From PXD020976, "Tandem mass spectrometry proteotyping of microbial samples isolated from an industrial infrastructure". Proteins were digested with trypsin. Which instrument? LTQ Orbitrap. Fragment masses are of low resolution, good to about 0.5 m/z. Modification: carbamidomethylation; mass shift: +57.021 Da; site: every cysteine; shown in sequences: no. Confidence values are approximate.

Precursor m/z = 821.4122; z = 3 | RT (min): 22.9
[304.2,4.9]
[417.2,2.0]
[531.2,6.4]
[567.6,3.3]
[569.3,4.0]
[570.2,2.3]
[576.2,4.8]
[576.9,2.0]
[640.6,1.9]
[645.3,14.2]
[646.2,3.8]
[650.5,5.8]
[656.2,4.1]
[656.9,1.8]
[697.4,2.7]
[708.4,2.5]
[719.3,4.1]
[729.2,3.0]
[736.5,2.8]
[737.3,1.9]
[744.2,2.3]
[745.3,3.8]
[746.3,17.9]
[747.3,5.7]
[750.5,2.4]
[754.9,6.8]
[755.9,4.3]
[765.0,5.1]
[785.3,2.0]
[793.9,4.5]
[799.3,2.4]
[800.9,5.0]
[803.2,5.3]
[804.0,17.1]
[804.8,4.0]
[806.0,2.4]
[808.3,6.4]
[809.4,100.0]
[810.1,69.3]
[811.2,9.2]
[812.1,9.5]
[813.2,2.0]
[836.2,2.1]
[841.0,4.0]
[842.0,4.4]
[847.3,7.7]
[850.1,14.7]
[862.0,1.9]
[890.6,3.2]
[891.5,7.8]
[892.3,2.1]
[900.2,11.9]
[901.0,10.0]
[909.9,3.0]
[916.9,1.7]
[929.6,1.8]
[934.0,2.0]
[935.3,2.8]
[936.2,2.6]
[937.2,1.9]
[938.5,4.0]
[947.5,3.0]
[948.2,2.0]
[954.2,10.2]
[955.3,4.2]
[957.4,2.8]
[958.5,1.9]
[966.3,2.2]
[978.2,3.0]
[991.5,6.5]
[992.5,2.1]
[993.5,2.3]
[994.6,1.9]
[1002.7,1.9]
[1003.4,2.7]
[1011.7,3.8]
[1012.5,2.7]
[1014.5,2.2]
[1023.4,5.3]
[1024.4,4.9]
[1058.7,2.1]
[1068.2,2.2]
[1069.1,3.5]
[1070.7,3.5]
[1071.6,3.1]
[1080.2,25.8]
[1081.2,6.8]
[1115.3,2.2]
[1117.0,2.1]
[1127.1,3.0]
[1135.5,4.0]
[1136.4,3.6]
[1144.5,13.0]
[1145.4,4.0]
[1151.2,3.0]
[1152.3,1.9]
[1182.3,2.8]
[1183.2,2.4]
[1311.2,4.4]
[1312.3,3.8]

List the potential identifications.
ITLLQNGTIDLECGSTTNNLER
Assignment confidence: 99%
Next best: -

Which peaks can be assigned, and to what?
1080.2 -> b20 2+ | 746.3 -> y6 | 850.1 -> b16-H2O 2+ | 645.3 -> y5 | 1144.5 -> b21 2+ | 900.2 -> b17-H2O 2+ | 847.3 -> y7 | 754.9 -> y13 2+ | 991.5 -> y9 | 531.2 -> y4 | 747.3 -> y6 iso1 | 304.2 -> y2 | 569.3 -> b5 | 646.2 -> y5 iso1 | 947.5 -> y17 2+ | 697.4 -> y12 2+ | 992.5 -> y9 iso1 | 417.2 -> y3

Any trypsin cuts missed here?
No site was missed.

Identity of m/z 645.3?
That's y5 at m/z 645.3, in other words the last 5 residues (NNLER), charge 1+.